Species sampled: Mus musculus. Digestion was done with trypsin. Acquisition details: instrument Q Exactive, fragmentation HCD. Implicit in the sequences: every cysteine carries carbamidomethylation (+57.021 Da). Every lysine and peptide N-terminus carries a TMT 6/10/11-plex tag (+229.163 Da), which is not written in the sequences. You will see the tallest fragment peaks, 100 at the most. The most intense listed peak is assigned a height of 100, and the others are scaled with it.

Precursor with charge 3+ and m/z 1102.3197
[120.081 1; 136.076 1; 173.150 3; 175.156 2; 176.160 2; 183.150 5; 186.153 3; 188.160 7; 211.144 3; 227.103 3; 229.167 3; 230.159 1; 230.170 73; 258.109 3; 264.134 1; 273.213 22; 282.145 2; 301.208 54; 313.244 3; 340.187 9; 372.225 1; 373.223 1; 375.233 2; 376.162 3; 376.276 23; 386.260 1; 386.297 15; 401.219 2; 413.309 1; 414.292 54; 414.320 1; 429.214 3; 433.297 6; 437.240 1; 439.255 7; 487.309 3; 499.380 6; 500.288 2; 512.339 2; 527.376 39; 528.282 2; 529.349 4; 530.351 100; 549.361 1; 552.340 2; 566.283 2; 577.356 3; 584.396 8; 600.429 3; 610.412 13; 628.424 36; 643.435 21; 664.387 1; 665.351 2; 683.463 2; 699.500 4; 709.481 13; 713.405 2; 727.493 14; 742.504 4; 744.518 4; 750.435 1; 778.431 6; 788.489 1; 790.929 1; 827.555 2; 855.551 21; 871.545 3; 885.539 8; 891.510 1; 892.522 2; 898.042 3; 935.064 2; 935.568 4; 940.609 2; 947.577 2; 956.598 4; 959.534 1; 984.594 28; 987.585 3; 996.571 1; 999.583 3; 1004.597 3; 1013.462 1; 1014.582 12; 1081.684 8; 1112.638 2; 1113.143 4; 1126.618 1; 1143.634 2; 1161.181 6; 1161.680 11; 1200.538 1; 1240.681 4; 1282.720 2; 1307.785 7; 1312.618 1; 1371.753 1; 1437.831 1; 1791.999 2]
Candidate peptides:
  ALLTVQEPPSFVKEPEPLEVLPGK - 99%
Theoretical neutral mass: 3303.9303 Da
Error: +2.1 ppm
Bond coverage: 16 of 23
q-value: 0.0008
Protein match: Titin (Ttn, A2ASS6)
Location: 6773-6796
Taxon: Mus musculus
Precursor neutral mass: 3303.937 Da
Order not shown by the fragments: P8-K13, P15-E16, P17-L18
Ions assigned:
| m/z | ion |
|---|---|
| 120.081 | imm(F) |
| 183.150 | int. PL-CO |
| 211.144 | int. PL |
| 227.103 | int. EP |
| 230.170 | tag ion |
| 258.109 | int. QE |
| 264.134 | int. PPS-H2O |
| 273.213 | a1 |
| 282.145 | int. PPS |
| 301.208 | b1 |
| 340.187 | int. EPL |
| 376.276 | y1 |
| 386.297 | a2 |
| 414.292 | b2 |
| 429.214 | int. PPSF |
| 433.297 | y2 |
| 437.240 | int. PEPL |
| 439.255 | int. PLEV |
| 487.309 | int. KE |
| 499.380 | a3 |
| 512.339 | y3-H2O |
| 527.376 | b3 |
| 528.282 | int. PPSFV |
| 530.351 | y3 |
| 552.340 | int. PLEVL |
| 566.283 | int. PEPLE |
| 600.429 | a4 |
| 610.412 | b4-H2O |
| 628.424 | b4 |
| 643.435 | y4 |
| 665.351 | int. PEPLEV |
| 699.500 | a5 |
| 709.481 | b5-H2O |
| 713.405 | int. KEPE |
| 727.493 | b5 |
| 742.504 | y5 |
| 788.489 | int. PSFVK |
| 827.555 | a6 |
| 855.551 | b6 |
| 871.545 | y6 |
| 885.539 | int. PPSFVK |
| 935.064 | b13(2+) |
| 935.568 | b13(2+) iso1 |
| 956.598 | a7 |
| 984.594 | b7 |
| 999.583 | b14(2+) |
| 1081.684 | y8 |
| 1112.638 | b16(2+) |
| 1113.143 | b16(2+) iso1 |
| 1161.680 | b9-NH3 |
| 1307.785 | y10 |
| 1437.831 | y22-NH3(2+) |